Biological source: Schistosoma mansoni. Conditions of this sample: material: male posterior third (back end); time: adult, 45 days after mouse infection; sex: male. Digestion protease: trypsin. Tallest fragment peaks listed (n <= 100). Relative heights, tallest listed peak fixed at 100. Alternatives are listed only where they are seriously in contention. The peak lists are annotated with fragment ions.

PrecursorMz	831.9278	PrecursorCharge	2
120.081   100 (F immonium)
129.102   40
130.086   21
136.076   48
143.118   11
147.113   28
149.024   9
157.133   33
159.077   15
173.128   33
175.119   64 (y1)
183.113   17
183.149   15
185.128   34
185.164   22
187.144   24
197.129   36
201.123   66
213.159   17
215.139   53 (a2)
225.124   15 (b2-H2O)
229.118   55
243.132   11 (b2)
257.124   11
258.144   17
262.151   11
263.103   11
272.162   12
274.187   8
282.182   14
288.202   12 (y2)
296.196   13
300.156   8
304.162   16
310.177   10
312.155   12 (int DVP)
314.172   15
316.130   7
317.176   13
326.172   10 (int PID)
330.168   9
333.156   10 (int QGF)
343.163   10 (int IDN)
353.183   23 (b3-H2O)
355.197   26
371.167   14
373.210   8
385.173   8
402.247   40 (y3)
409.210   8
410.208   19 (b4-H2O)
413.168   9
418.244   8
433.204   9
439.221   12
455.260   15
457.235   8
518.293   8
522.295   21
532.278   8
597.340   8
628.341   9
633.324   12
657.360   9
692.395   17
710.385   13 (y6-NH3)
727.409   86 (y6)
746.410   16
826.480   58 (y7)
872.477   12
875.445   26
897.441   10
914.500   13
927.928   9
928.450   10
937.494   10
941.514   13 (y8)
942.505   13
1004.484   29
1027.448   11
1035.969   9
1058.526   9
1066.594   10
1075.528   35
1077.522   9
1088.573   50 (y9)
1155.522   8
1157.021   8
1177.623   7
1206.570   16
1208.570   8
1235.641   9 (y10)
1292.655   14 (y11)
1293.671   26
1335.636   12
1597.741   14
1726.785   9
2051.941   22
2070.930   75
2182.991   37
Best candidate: EIQGFFDVPIDNLR, near certain, 99%
PTMs: none
Calculated mass: 1661.8413 Da
Precursor error: -0.2 ppm
Explained intensity: 31%
Cleavages seen: 10 of 13
Protein: Putative ribose-phosphate pyrophosphokinase 1,2 (G4VHZ6)
Organism: Schistosoma mansoni
Observed mass: 1661.841 Da
Residues the ladder does not order: E1-I2, P9-D11
Probable co-eluting peptide: EVVEMAEELTVEER/2 at m/z 831.90, with b2 229.118, y2 304.162, y3 433.204, y5 633.324, y7 875.445, y8 1004.484, y9 1075.528, y10 1206.570